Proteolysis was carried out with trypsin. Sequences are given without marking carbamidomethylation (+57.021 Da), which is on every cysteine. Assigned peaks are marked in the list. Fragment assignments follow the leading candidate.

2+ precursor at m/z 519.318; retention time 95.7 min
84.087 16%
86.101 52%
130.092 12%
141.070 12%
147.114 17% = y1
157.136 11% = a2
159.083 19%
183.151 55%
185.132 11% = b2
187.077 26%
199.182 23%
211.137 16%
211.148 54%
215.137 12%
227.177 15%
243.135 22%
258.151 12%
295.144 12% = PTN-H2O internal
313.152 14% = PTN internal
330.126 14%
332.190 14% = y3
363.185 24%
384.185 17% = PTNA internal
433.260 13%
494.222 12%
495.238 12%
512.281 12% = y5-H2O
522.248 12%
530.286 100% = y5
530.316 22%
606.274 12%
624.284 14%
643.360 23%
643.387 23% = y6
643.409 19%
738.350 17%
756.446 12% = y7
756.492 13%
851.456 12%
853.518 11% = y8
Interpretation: IAPLLPTNAK
Estimated confidence: high, 99%
PTMs: none | Intensity explained: 31% | Neutral mass: 1036.621 Da